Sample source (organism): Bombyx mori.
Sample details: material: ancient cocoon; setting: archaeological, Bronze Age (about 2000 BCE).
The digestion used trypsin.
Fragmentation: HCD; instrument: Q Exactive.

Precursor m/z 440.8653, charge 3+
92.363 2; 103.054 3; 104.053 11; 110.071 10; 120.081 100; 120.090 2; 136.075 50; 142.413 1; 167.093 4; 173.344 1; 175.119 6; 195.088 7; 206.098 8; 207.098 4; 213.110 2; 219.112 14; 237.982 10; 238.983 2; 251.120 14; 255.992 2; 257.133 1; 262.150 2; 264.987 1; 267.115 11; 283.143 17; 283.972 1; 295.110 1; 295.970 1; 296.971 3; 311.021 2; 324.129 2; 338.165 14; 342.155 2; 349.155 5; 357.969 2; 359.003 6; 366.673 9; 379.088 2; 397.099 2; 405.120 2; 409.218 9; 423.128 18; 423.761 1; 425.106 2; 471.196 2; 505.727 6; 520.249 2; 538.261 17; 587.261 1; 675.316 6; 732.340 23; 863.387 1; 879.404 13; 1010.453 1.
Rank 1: FYMFGHEFSR 99%
Chemical formula: C63H81N15O15S
Explained intensity: 74%
Bonds covered: 9 of 9
Order taken from the database: none
Interpreted peaks: 120.081 imm. F, 136.075 imm. Y, 732.340 y6, 538.261 y4, 283.143 a2, 338.165 y5^2, 879.404 y7, 104.053 imm. M, 267.115 int(YM-CO), 110.071 imm. H, 366.673 y6^2, 409.218 y3, 195.088 int(GH), 675.316 y5, 175.119 y1, 505.727 y8^2, 167.093 int(GH-CO), 324.129 int(GHE), 262.150 y2, 471.196 int(FGHE), 520.249 y4-H2O, 342.155 int(FGH), 587.261 y9^2, 295.110 int(YM), 1010.453 y8